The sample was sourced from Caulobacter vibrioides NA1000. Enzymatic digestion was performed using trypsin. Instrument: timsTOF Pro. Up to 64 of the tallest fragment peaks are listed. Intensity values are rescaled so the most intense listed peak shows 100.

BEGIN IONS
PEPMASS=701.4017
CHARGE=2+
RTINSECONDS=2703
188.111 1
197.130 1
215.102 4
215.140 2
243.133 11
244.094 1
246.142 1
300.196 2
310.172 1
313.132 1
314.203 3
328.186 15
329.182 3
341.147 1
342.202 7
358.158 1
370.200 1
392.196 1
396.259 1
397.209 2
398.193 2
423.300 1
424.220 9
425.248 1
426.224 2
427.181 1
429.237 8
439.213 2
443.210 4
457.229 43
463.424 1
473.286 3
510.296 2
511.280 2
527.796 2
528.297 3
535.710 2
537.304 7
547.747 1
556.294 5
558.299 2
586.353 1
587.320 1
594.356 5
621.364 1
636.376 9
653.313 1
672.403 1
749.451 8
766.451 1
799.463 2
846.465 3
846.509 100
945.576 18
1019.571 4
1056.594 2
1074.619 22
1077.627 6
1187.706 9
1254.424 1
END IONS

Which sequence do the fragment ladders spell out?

The precursor sits at m/z 701.4017 with charge 2+, so the neutral mass is 1400.789 Da.

Start at 19.018 (water plus a proton) and follow the y series from the C-terminus:
y2 310.172: +291.154 = possibly K + Y (order not shown)
y(n) 424.220: +114.048 = maybe N, or G + G
y(n) 537.304: +113.084 = L/I
y(n) 636.376: +99.072 = V
y(n) 749.451: +113.075 = L/I
y(n) 846.509: +97.058 = P
y(n) 945.576: +99.067 = V
y(n) 1074.619: +129.043 = E
y(n) 1187.706: +113.087 = L/I
Step from the last y ion to MH+: 214.09 = possibly D + V (order not shown)

b series | from N-terminus | start H+ (1.007):
b2 215.102: +214.095 = possibly D + V (order not shown)
b3 328.186: +113.084 = L/I
b4 457.229: +129.043 = E
b5 556.294: +99.065 = V

So far the sequence reads [214.095 Da]LEVPLVL[114.048 Da][291.154 Da], with masses in place of the unread parts. Leu and Ile weigh the same, so both are written L.

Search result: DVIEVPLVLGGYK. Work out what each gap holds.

214.095: DV, 214.095 by calculation
114.048: GG, 114.043 by calculation
291.154: YK, 291.158 by calculation
The peptide's calculated mass is 1400.792 Da.

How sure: near certain, 99%
Ions assigned: 310.172 [y2] | 424.220 [y4] | 537.304 [y5] | 636.376 [y6] | 749.451 [y7] | 846.509 [y8] | 945.576 [y9] | 473.286 [y9 2+] | 1074.619 [y10] | 1187.706 [y11] | 594.356 [y11 2+] | 215.102 [b2] | 328.186 [b3] | 457.229 [b4] | 556.294 [b5] | 439.213 [b4-H2O] | 429.237 [a4] | 197.130 [VP internal] | 215.140 [IE-CO internal] | 243.133 [IE internal] | 342.202 [VIE internal]